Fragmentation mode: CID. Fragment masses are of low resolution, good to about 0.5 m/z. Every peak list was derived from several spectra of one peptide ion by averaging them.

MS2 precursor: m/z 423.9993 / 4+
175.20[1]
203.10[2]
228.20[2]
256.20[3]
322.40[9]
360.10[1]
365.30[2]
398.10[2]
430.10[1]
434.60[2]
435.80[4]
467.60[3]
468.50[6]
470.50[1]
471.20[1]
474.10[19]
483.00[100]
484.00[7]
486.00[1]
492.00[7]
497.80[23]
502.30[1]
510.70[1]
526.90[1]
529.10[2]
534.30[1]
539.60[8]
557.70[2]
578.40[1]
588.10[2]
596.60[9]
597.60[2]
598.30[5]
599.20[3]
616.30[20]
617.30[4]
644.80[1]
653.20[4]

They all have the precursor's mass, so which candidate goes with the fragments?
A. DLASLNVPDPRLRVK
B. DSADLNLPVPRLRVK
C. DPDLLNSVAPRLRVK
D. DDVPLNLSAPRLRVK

(B)
The b and y ions that match come to 6 for A, 15 for B, 2 for C and 2 for D.

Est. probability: 99%
Identified fragments: 483.00 y(8)²⁺, 497.80 y(13)³⁺, 616.30 b(6), 596.60 y(10)²⁺, 322.40 y(8)³⁺, 539.60 y(9)²⁺, 598.30 b(6)-H2O, 435.80 y(11)³⁺, 617.30 b(6) isotope, 653.20 y(11)²⁺, 256.20 b(3)-H2O, 398.10 y(10)³⁺, 365.30 b(7)²⁺, 228.20 y(2)-H2O